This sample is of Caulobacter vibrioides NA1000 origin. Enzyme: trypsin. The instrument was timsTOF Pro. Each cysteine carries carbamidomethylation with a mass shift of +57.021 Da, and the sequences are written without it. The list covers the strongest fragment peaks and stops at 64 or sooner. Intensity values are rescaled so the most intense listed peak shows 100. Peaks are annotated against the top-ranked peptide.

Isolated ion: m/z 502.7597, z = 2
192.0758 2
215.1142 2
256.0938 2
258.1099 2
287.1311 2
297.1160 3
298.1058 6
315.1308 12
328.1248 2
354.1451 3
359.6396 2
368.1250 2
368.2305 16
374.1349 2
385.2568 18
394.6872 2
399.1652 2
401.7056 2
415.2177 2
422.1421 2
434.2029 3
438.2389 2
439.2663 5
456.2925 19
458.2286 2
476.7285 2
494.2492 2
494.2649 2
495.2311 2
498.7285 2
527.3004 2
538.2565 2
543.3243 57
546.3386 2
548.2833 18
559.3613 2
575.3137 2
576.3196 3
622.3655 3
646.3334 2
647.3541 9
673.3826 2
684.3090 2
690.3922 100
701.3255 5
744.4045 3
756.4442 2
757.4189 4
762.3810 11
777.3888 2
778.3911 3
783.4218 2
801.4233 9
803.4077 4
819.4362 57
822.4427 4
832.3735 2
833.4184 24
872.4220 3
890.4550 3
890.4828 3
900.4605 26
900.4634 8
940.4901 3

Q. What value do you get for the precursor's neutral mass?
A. It is 1003.505 Da, since (m/z − 1.00728) × 2 gives that value.

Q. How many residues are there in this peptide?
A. Peptide length = 9 residues.

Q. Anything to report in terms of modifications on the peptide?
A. No.

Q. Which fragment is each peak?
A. 287.1311 = a3, 297.1160 = b3-H2O, 298.1058 = b3-NH3, 315.1308 = b3, 368.2305 = y3-NH3, 385.2568 = y3, 401.7056 = y7-NH3^2, 439.2663 = y4-NH3, 456.2925 = y4, 494.2492 = p-NH3^2, 543.3243 = y5, 690.3922 = y6, 801.4233 = y7-H2O, 819.4362 = y7, 890.4828 = y8

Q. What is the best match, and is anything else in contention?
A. NAEFSAPLR (confidence 99%)
Apparently also in the isolation window: TAADVIEMR (2+, m/z 503.25): 548.2833 = y4, 647.3541 = y5, 762.3810 = y6, 833.4184 = y7